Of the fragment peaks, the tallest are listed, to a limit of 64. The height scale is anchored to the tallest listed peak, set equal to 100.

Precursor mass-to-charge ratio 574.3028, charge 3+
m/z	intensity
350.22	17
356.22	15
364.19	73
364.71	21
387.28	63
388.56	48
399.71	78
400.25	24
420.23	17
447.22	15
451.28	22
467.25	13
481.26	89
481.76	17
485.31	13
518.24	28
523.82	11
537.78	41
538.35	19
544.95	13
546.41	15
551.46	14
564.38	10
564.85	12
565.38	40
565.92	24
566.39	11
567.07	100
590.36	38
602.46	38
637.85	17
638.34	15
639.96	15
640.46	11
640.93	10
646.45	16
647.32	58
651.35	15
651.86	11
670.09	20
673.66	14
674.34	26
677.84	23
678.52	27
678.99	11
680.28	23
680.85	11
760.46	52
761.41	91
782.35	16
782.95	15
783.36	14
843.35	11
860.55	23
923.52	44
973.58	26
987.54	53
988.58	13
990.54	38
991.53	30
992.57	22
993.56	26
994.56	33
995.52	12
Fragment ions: y4 at 447.22, y5 at 518.24, y6 at 647.32, y7 at 760.46, y8 at 923.52, y9 at 994.56, y12 2+ at 651.35, b1 at 420.23, b3 at 590.36, b4 2+ at 364.19, b5 2+ at 399.71, b6 2+ at 481.26, b7 2+ at 537.78, b8 2+ at 602.46, b9 2+ at 637.85, y9 isotope at 995.52
Top hit: [TMTpro]-DGLHAYLEASNAR (0.99)
Mods: a TMTpro tag on the N-terminus | Molecular formula: C68[13C]7H118N20[15N]2O24 | Monoisotopic mass: 1719.8865 Da | Error: +0.0 ppm | Explained intensity: 36% | Bonds covered: 8 of 12 | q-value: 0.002 | Order not shown by the fragments: G2-L3, S10-R13

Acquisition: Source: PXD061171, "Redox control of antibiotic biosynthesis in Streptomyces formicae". Sample origin: Streptomyces formicae. Conditions of this sample: material: whole-cell biomass; medium: SFM agar; time: 5 days growth. Proteolysis was carried out with trypsin. Instrument and fragmentation method: Orbitrap Eclipse, CID. Fragment m/z values are accurate only to about 0.5.